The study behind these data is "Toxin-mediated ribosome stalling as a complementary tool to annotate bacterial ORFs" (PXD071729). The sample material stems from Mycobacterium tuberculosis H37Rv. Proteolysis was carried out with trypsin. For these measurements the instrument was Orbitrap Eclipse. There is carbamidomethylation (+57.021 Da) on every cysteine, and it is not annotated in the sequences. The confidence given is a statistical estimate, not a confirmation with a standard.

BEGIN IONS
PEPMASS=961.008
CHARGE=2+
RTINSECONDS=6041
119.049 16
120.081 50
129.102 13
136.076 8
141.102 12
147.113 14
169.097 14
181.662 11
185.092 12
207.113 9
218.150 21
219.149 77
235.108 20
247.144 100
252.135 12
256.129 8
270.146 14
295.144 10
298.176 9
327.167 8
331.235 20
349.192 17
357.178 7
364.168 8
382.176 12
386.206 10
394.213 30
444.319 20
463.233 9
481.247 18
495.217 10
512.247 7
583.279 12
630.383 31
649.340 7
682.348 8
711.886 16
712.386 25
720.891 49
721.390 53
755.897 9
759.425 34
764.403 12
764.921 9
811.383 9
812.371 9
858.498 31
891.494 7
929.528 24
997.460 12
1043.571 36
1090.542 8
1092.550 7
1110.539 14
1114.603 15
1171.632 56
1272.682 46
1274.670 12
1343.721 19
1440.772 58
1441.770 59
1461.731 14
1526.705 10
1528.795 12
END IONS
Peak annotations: {"y1 +K": 147.113, "y2 +A": 218.150, "y3 +L": 331.235, "y4 +I": 444.319, "y6 +GE": 630.383, "y7 +E": 759.425, "y8 +V": 858.498, "y9 +A": 929.528, "y10 +N": 1043.571, "y11 +A": 1114.603, "y12 +G": 1171.632, "y13 +T": 1272.682, "y14 +A": 1343.721, "y15 +P": 1440.772, "y15^2": 720.891, "y16^2 +S": 764.403, "b2 +VF": 247.144, "b3 +F": 394.213, "b4 +S": 481.247, "b6 +PA": 649.340, "y1-H2O": 129.102, "y15-H2O^2": 711.886, "y16-NH3^2": 755.897, "b4-H2O": 463.233, "a2": 219.149, "int(PA-CO)": 141.102, "int(PA)": 169.097, "int(SP)": 185.092, "int(FS-CO)": 207.113, "int(FS)": 235.108, "int(PAT-H2O)": 252.135, "int(SPA)": 256.129, "int(PAT)": 270.146, "int(FF)": 295.144, "int(PATG)": 327.167, "int(SPAT)": 357.178, "int(FFS-H2O)": 364.168, "int(FFS)": 382.176, "int(PATGAN)": 512.247, "immonium F": 120.081, "y15-H2O^2 isotope": 712.386, "y15^2 isotope": 721.390, "y15 isotope": 1441.770}
Peptide: VFFSPATGANAVEGEILAK - 99%
Modified residues: none; Molecular formula: C88H137N21O27; Calculated monoisotopic mass: 1919.9993 Da; Cleavages seen: 16 of 18; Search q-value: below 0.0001; Protein match: Possible conserved transmembrane alanine and glycine rich protein (Rv2721c, I6XF52); Protein positions: 264-282; Species: Mycobacterium tuberculosis; Precursor neutral mass: 1920.001 Da; Order not fixed by the main ion series: V1-F2, G14-E15